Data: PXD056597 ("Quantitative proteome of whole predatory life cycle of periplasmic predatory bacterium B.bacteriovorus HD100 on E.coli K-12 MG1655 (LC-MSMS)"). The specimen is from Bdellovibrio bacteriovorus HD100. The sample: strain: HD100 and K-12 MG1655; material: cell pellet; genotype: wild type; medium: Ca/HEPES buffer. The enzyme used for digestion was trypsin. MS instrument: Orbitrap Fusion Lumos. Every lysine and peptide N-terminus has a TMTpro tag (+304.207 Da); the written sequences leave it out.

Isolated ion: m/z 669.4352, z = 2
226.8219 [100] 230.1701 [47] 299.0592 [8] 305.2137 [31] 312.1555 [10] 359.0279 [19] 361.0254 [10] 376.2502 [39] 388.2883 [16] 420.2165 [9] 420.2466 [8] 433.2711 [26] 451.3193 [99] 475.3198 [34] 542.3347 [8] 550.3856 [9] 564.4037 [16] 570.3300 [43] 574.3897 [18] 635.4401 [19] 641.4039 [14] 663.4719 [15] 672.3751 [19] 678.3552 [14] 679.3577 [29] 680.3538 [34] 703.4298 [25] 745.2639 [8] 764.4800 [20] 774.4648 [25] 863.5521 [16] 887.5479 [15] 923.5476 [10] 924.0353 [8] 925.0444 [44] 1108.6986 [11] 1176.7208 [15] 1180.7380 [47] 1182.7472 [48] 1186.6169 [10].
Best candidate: AVVEALK
How sure: 99%
Modified residues: only the fixed ones
Molecular formula: C49[13C]14H110N10[15N]4O16
Order not shown by the fragments: none
Fragment matches:
226.8219 [100](unknown) 230.1701 [47](unknown) 299.0592 [8](unknown) 305.2137 [31](intact tag) 312.1555 [10](unknown) 359.0279 [19](unknown) 361.0254 [10](unknown) 376.2502 [39](b1) 388.2883 [16](unknown) 420.2165 [9](unknown) 420.2466 [8](unknown) 433.2711 [26](unknown) 451.3193 [99](y1) 475.3198 [34](b2) 542.3347 [8](unknown) 550.3856 [9](unknown) 564.4037 [16](y2) 570.3300 [43](unknown) 574.3897 [18](b3) 635.4401 [19](y3) 641.4039 [14](unknown) 663.4719 [15](unknown) 672.3751 [19](unknown) 678.3552 [14](unknown) 679.3577 [29](unknown) 680.3538 [34](unknown) 703.4298 [25](b4) 745.2639 [8](unknown) 764.4800 [20](y4) 774.4648 [25](b5) 863.5521 [16](y5) 887.5479 [15](b6) 923.5476 [10](unknown) 924.0353 [8](unknown) 925.0444 [44](unknown) 1108.6986 [11](unknown) 1176.7208 [15](unknown) 1180.7380 [47](unknown) 1182.7472 [48](unknown) 1186.6169 [10](unknown).